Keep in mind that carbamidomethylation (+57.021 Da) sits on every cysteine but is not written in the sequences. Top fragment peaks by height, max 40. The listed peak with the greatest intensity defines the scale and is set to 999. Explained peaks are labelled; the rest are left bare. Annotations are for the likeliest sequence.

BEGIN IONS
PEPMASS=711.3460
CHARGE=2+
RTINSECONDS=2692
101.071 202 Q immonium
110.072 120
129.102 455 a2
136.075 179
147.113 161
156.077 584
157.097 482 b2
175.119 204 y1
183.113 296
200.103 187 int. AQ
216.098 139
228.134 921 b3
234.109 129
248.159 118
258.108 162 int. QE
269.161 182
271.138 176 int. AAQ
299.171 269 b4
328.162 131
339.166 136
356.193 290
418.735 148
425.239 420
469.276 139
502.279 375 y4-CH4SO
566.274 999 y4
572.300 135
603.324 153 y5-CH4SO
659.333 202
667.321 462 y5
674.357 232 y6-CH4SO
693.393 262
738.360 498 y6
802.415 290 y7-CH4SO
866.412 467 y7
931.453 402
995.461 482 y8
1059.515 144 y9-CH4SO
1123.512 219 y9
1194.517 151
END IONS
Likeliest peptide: GVAAQEQATPFM(+15.99)R (99%)
PTMs: oxidation on M12
Formula: C60H96N18O20S
Calculated monoisotopic mass: 1420.6769 Da
Cleavages seen: 9 of 12
From protein: Btz domain-containing protein (AXG93_4225s1220, A0A176WRT0)
Observed mass: 1420.677 Da
Residues the ladder does not order: G1-V2, P10-M12

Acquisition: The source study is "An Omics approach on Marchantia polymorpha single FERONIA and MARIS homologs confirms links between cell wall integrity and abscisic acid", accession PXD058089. Sampled organism(s): Marchantia polymorpha. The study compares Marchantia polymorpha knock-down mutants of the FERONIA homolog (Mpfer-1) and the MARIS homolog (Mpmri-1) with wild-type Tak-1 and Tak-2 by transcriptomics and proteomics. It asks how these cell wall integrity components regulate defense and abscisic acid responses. The sample: run type: fraction series; material: thallus with rhizoids; pooled conditions: Tak-1, Tak-2, Mpfer-1, Mpmri-1; extract: strong cation exchange fractionation; fraction: SCX fraction 5. Proteins were digested with trypsin. MS/MS on Q Exactive Plus, fragmentation by HCD.